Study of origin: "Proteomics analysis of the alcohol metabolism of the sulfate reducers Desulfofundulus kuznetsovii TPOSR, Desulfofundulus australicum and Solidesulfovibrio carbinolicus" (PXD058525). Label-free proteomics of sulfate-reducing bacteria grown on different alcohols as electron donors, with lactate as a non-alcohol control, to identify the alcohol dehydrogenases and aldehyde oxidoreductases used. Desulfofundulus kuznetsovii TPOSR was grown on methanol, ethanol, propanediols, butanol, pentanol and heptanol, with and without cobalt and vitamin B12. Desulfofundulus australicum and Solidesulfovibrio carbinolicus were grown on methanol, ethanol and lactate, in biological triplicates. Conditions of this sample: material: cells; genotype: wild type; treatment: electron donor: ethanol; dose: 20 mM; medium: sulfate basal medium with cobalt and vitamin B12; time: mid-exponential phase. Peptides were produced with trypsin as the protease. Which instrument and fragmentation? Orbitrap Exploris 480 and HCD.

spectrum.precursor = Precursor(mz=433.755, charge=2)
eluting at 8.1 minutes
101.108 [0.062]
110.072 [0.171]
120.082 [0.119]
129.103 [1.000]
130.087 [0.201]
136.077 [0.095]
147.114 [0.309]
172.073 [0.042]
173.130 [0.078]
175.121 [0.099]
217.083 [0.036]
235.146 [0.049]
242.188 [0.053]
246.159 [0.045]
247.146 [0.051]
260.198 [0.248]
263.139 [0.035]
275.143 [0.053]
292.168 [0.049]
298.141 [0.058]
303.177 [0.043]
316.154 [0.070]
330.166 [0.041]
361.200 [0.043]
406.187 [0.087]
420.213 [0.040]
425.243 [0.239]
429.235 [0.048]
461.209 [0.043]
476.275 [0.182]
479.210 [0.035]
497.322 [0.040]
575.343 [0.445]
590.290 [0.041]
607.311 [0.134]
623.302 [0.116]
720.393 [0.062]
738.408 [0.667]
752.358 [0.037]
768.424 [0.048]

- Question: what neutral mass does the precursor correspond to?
  Using (m/z − 1.00728) × 2, the mass is 865.495 Da.

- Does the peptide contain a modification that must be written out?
  Modifications to report: none.

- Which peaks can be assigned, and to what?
  y1: 147.114
y2: 260.198
y4: 476.275
y5: 575.343
y6: 738.408
b2: 292.168
b5: 607.311
b6: 720.393
y1-H2O: 129.103
y1-NH3: 130.087
y2-H2O: 242.188
b2-NH3: 275.143
b5-NH3: 590.290
a1: 101.108
parent-NH3++: 425.243
int SE: 217.083
int YV-CO: 235.146
int YV: 263.139
int VSE-H2O: 298.141
int VSE: 316.154
int SEL: 330.166
int VSEL: 429.235
immonium Y: 136.077

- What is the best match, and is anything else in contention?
  KYVSELK
Confidence: very high